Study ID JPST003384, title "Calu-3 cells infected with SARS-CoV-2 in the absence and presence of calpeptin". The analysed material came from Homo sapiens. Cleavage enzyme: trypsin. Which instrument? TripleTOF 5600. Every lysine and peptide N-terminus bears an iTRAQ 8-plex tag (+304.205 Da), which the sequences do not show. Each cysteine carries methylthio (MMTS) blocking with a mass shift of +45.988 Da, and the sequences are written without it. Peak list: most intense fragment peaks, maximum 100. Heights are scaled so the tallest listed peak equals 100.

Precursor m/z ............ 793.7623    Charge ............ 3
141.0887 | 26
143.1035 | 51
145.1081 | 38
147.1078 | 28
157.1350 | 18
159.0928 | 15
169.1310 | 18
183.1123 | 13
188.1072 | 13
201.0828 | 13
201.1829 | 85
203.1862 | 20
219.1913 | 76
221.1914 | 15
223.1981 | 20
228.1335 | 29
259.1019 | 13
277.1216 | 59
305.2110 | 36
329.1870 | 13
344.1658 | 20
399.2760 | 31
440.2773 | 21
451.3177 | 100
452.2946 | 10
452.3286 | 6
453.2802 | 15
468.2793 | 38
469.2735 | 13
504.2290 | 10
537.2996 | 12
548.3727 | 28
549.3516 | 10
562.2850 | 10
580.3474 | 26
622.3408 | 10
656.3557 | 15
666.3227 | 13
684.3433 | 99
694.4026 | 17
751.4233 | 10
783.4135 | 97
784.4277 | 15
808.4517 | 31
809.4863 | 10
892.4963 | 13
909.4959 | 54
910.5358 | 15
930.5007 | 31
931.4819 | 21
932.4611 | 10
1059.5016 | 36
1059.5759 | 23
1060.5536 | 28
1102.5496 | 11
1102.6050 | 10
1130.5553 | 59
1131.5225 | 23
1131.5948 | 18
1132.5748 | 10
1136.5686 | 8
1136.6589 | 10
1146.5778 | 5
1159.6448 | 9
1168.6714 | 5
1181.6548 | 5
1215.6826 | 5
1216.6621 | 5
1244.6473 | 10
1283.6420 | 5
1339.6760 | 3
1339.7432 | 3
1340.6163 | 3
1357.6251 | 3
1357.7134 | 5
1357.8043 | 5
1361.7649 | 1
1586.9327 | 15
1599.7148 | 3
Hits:
1. YSEVFEAINITNNEK: 0.99
Intensity explained: 36%; Bonds covered: 10 of 14; Order not shown by the fragments: S2-E3, E6-A7, I8-N9, N13-E14
Interpreted peaks:
- y1 +K, 451.32
- y3 +NE, 694.40
- y4 +N, 808.45
- y5 +T, 909.50
- b1 +Y, 468.28
- b3 +SE, 684.34
- b4 +V, 783.41
- b5 +F, 930.50
- b7 +EA, 1130.56
- b9 +IN, 1357.71
- b2-H2O, 537.30
- b9-H2O, 1339.68
- a1, 440.28
- a3, 656.36
- whole tag, 305.21